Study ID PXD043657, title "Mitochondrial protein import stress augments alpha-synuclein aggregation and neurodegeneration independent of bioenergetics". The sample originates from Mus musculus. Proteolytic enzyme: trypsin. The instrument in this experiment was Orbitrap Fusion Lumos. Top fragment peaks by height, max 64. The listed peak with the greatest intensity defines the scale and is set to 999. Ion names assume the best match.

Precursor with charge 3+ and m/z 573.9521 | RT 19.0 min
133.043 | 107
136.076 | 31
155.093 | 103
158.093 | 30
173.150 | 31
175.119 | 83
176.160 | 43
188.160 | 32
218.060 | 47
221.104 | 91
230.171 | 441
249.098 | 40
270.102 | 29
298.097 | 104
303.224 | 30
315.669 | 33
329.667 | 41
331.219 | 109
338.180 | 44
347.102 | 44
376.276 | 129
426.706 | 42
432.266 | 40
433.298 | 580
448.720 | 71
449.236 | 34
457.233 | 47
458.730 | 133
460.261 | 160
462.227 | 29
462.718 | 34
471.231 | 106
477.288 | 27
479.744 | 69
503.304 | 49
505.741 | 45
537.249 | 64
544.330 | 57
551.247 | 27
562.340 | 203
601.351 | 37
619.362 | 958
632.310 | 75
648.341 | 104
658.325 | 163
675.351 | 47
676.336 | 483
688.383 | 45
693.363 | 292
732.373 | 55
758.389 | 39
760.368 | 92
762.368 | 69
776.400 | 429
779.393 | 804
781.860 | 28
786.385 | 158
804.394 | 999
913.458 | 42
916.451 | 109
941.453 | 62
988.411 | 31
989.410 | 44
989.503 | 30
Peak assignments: 376.276 [y1] | 433.298 [y2] | 562.340 [y3] | 619.362 [y4] | 779.393 [y5] | 916.451 [y6] | 458.730 [y6++] | 331.219 [b1] | 460.261 [b2] | 676.336 [b4] | 804.394 [b5] | 941.453 [b6] | 471.231 [b6++] | 551.247 [b7++] | 544.330 [y3-H2O] | 601.351 [y4-H2O] | 762.368 [y5-NH3] | 658.325 [b4-H2O] | 786.385 [b5-H2O] | 462.227 [b6-H2O++] | 462.718 [b6-NH3++] | 303.224 [a1] | 432.266 [a2] | 648.341 [a4] | 776.400 [a5] | 913.458 [a6] | 218.060 [int(C(cam)G)] | 270.102 [int(HC(cam)-CO)] | 298.097 [int(HC(cam))] | 347.102 [int(C(cam)GE)] | 133.043 [immonium C(cam)] | 230.171 [tag ion]
Likeliest peptide: (tmt)-TEDTQHC(cam)GEGK(tmt)
Confidence in the match: confident
Other candidates: none found
Calculated mass: 1718.8299 Da | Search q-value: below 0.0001 | Protein: Sodium-coupled neutral amino acid transporter 3 (Slc38a3, Q9DCP2) | Position in protein: 35-45 | Neutral mass: 1718.834 Da